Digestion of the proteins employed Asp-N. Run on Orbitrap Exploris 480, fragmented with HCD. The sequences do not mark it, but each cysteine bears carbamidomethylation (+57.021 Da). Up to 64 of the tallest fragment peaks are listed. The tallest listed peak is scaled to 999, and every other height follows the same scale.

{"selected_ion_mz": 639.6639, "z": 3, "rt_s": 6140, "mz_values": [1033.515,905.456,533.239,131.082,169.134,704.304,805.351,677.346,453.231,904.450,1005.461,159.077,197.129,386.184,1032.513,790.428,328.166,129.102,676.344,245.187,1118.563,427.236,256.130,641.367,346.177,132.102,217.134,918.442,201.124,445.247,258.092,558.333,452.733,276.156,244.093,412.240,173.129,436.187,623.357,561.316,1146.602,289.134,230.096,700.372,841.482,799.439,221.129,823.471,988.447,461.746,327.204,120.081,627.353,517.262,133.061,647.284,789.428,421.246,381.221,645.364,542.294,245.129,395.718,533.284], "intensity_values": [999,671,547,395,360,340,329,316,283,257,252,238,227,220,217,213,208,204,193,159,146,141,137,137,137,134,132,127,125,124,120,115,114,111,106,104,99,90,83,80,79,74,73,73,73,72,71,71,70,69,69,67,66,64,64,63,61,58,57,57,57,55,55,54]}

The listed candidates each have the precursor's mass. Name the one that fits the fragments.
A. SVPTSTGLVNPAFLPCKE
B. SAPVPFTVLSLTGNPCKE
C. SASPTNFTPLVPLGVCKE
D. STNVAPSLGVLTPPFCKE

B.

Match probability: 99%
What each peak is:
- 276.156: y2
- 436.187: y3
- 533.239: y4
- 647.284: y5
- 704.304: y6
- 805.351: y7
- 918.442: y8
- 1005.461: y9
- 1118.563: y10
- 159.077: b2
- 256.130: b3
- 700.372: b7
- 799.439: b8
- 988.447: y9-NH3
- 131.082: a2
- 328.166: int PFT-H2O
- 346.177: int PFT
- 386.184: int PCK
- 445.247: int VPFT
- 558.333: int PFTVL
- 641.367: int PVPFTV
- 645.364: int PFTVLS
- 120.081: imm. F